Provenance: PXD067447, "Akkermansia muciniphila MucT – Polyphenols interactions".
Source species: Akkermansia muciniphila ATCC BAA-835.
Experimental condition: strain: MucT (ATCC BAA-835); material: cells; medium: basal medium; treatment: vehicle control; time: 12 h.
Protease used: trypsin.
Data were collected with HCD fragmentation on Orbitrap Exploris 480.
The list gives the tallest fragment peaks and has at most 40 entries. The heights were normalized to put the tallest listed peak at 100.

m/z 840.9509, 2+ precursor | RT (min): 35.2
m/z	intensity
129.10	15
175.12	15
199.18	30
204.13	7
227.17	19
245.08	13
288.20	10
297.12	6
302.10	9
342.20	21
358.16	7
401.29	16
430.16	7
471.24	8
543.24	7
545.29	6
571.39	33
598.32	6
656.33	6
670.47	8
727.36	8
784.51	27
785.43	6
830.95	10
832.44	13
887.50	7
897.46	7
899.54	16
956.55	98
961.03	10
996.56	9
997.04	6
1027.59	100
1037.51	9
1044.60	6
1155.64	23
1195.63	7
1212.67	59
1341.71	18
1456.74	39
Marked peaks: 129.10 (y1-H2O), 204.13 (y2), 832.44 (precursor-NH3(2+)), 897.46 (b7), 1027.59 (y9-NH3), 1044.60 (y9)
Proposed sequence: ELEQHFLPELLQGK
Confidence in the match: 0.60
Lower-ranked matches: KEDLEHVTLEQALR (0.10)